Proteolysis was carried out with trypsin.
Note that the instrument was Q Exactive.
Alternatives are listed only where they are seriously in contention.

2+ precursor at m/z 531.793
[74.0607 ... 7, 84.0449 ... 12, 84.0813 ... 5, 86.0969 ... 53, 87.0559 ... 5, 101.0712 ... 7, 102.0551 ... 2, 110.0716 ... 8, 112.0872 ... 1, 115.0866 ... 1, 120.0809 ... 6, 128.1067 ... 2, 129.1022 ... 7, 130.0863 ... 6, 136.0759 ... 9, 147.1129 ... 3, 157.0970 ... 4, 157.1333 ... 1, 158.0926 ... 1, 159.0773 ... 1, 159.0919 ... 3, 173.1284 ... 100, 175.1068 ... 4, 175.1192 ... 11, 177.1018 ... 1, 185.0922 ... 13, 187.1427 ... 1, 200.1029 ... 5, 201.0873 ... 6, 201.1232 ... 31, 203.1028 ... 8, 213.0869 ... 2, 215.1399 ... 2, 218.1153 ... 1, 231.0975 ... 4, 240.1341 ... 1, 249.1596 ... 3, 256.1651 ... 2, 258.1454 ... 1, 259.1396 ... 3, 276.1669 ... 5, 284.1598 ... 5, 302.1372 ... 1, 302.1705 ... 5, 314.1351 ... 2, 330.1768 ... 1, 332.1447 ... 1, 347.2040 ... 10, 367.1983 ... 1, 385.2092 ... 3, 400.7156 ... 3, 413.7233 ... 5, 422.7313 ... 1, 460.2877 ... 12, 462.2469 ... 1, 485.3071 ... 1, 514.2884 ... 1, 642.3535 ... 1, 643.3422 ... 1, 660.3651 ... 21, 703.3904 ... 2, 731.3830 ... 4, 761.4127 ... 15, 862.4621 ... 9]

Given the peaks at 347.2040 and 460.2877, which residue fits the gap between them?
The gap amounts to 113.0837; the matching residue is leucine or isoleucine (L/I) at residue mass 113.0841.

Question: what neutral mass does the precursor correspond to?
Multiplying (m/z − 1.00728) by 2 gives a neutral mass of 1061.571 Da.

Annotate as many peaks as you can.
175.1192 = y1 +R; 276.1669 = y2 +T; 347.2040 = y3 +A; 460.2877 = y4 +L; 660.3651 = y6 +EA; 761.4127 = y7 +T; 862.4621 = y8 +T; 201.1232 = b2 +SL; 302.1705 = b3 +T; 158.0926 = y1-NH3; 259.1396 = y2-NH3; 330.1768 = y3-NH3; 642.3535 = y6-H2O; 643.3422 = y6-NH3; 422.7313 = y8-H2O 2+; 284.1598 = b3-H2O; 385.2092 = b4-H2O; 173.1284 = a2; 175.1068 = int TT-CO; 185.0922 = int TT-H2O; 187.1427 = int LT-CO; 201.0873 = int EA; 203.1028 = int TT; 213.0869 = int TE-H2O; 215.1399 = int LT; 231.0975 = int TE; 256.1651 = int ALA; 302.1372 = int TEA; 314.1351 = int TTE-H2O; 332.1447 = int TTE; 74.0607 = T immonium; 84.0449 = E-H2O immonium; 86.0969 = L/I immonium; 102.0551 = E immonium; 112.0872 = R-NH3 immonium

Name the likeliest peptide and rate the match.
* SLTTEALATR	99%

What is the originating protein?
L-fucose operon activator (fucR, A0A2T9QBQ5), residues 18 to 27 (not unique: other genes encoding it, 1).